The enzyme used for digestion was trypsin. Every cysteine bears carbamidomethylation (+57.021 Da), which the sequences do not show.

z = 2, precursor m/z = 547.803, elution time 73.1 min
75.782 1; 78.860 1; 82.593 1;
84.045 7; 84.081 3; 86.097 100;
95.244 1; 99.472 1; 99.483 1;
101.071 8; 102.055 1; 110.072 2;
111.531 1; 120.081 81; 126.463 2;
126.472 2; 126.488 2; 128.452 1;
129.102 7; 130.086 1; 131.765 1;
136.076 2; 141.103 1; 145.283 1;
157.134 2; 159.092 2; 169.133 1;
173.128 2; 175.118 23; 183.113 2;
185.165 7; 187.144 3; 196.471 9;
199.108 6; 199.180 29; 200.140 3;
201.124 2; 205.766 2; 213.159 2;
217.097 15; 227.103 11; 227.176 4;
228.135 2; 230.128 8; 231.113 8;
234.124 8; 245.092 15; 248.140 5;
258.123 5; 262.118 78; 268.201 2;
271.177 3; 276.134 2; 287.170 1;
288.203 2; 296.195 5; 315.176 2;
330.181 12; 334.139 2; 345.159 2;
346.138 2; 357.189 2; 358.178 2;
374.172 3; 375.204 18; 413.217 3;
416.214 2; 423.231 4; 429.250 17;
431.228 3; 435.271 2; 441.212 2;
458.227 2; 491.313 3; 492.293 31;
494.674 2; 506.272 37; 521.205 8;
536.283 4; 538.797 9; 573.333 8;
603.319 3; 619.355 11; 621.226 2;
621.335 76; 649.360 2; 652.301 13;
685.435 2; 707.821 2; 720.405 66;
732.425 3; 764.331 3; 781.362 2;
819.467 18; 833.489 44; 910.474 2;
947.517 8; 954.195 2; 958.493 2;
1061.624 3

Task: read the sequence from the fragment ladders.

The 2+ precursor ion, m/z 547.803, has neutral mass 1093.591 Da.

Starting from water plus a proton (19.018), the y series reads from the C-terminus:
y1 175.118: +156.100 = R
y2 288.203: +113.085 = L/I
y3 435.271: +147.068 = F
y4 492.293: +57.022 = G
y5 621.335: +129.042 = E
y6 720.405: +99.070 = V
y7 833.489: +113.084 = L/I
Intact peptide (MH+) less the final y ion: 261.11 = possibly F + N (order not shown)

b fragments, read from the N-terminus, starting with one proton (1.007):
b2 262.118: +261.111 = possibly F + N (order not shown)
b3 375.204: +113.086 = L/I
b5 603.319: +228.115 = possibly D + L/I, or E + V (order not shown)

From these steps alone: [261.111]LVEGFLR. L is written for L/I.

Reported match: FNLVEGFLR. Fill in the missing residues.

- FN: calculated 261.111, observed 261.111
Its calculated mass is 1093.592 Da, and the precursor gives 1093.591.

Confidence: secure, 99%
Annotated peaks: 86.097 -> immonium L/I, 120.081 -> immonium F, 262.118 -> b2, 621.335 -> y5, 720.405 -> y6, 833.489 -> y7, 492.293 -> y4, 175.118 -> y1, 375.204 -> b3, 245.092 -> b2-NH3, 538.797 -> precursor-H2O^2+, 234.124 -> a2, 84.045 -> immonium E-H2O, 185.165 -> LV-CO internal, 603.319 -> b5, 271.177 -> y2-NH3, 200.140 -> NL-CO internal, 228.135 -> NL internal, 358.178 -> b3-NH3, 288.203 -> y2, 435.271 -> y3, 334.139 -> EGF internal, 357.189 -> b3-H2O, 213.159 -> LV internal, 102.055 -> immonium E